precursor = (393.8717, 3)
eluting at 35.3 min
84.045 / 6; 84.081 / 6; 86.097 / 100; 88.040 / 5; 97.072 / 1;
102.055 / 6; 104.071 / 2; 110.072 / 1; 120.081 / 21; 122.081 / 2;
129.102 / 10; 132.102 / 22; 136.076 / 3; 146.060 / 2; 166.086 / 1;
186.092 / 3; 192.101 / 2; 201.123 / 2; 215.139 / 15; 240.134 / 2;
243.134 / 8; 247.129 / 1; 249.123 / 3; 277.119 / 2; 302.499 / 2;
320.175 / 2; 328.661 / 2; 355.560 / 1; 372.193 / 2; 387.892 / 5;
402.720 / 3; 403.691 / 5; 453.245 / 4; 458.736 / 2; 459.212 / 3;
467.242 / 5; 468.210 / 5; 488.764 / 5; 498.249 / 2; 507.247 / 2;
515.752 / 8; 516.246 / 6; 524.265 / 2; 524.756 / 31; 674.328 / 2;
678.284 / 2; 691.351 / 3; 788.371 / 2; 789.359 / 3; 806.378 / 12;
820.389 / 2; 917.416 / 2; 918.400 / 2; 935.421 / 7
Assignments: 132.102: y1 | 247.129: y2 | 243.134: b2 | 402.720: b6²⁺ | 467.242: b7²⁺ | 524.756: b8²⁺ | 515.752: b8-H2O²⁺ | 516.246: b8-NH3²⁺ | 215.139: a2 | 84.045: imm. E-H2O | 84.081: imm. K-NH3 | 86.097: imm. L/I | 88.040: imm. D | 102.055: imm. E | 136.076: imm. Y
Match: LEKRYNEDL
Reliability: 95%
Other possibilities: nothing close
Mods: none
Calculated monoisotopic mass: 1178.5932 Da
Matched intensity: 63%
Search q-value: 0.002
From protein: Proteasome subunit alpha type-2 (PSMA2, P25787)
Measured neutral mass: 1178.593 Da

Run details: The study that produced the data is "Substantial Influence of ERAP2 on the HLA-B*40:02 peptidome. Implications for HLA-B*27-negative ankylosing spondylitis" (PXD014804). Sample species: Homo sapiens. Experimental condition: strain: HMy2.C1R transfected with HLA-B*40:02; material: B lymphoblastoid cells; extract: HLA class I-bound peptides (W6/32 immunoaffinity, acid elution). Enzyme field: none; sample not digested. Instrument: Q Exactive, HCD.